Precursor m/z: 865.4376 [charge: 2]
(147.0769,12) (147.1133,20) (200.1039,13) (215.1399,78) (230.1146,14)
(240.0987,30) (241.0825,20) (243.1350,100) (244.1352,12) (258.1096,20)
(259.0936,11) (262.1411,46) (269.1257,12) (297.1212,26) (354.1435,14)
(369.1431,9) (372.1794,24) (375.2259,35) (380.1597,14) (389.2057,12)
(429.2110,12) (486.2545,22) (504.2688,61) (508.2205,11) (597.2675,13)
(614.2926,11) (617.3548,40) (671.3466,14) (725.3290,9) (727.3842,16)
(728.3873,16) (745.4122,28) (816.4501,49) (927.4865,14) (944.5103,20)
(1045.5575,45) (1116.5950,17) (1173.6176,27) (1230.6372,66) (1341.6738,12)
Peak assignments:
m/z 147.11: y1 +K
m/z 262.14: y2 +N[+0.9840]
m/z 375.23: y3 +L
m/z 504.27: y4 +E
m/z 617.35: y5 +I
m/z 745.41: y6 +Q
m/z 816.45: y7 +A
m/z 944.51: y8 +Q
m/z 1045.56: y9 +T
m/z 1116.60: y10 +A
m/z 1173.62: y11 +G
m/z 1230.64: y12 +G
m/z 243.14: b2 +LE
m/z 372.18: b3 +E
m/z 486.25: y4-H2O
m/z 728.39: y6-NH3
m/z 927.49: y8-NH3
m/z 1341.67: y13-NH3
m/z 215.14: a2
m/z 200.10: internal QA
m/z 230.11: internal TQ
m/z 240.10: internal EQ-H2O
m/z 241.08: internal EE-H2O
m/z 258.11: internal EQ
m/z 259.09: internal EE
m/z 429.21: internal TQAQ
Likeliest peptide: LEEQGGATQAQIELN[+0.9840]K
Confidence in the match: 0.99
Competing matches: none
Calculated mass: 1728.8530 Da | Precursor mass error: +4.4 ppm | Bond coverage: 14 of 15 | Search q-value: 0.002 | Neutral mass: 1728.861 Da | Order not shown by the fragments: L1-E2

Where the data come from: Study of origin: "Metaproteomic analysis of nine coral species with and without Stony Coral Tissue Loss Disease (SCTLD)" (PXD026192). Sample conditions: organism: Pseudodiploria clivosa; material: coral nubbin (tissue with skeleton). Proteolysis: trypsin. Run on Orbitrap Fusion Lumos.